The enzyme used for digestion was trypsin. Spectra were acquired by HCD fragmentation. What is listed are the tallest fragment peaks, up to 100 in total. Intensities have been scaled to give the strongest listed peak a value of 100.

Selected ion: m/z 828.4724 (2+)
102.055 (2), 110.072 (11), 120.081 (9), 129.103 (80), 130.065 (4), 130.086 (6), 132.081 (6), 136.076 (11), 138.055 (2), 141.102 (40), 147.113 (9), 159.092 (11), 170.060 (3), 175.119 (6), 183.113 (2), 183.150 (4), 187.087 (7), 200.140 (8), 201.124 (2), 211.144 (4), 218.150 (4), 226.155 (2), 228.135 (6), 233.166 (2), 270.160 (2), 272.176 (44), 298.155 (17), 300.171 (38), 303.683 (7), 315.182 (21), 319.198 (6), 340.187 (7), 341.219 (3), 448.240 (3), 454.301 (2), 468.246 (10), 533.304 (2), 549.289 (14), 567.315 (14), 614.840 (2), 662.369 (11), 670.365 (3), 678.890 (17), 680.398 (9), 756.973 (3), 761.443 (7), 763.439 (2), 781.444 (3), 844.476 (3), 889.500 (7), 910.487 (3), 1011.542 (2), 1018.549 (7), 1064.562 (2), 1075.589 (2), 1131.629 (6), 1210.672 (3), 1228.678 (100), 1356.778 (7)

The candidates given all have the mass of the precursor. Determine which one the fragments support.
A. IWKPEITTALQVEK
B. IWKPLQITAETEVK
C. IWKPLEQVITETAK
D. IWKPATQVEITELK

Choice C (IWKPLEQVITETAK).

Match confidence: 99%
Assigned peaks:
ion	m/z
y1	147.113
y2	218.150
y3	319.198
y4	448.240
y5	549.289
y6	662.369
y7	761.443
y8	889.500
y9	1018.549
y10	1131.629
y11	1228.678
y11 2+	614.840
y12	1356.778
y12 2+	678.890
b2	300.171
y1-H2O	129.103
y1-NH3	130.086
y2-H2O	200.140
y2-NH3	201.124
y11-H2O	1210.672
a2	272.176
internal PL-CO	183.150
internal PL	211.144
internal KP	226.155
internal QV	228.135
internal WK	315.182
internal PLE	340.187
internal QVI	341.219
internal PLEQ	468.246
internal PLEQV	567.315
internal PLEQVI	680.398
E immonium	102.055
W immonium	159.092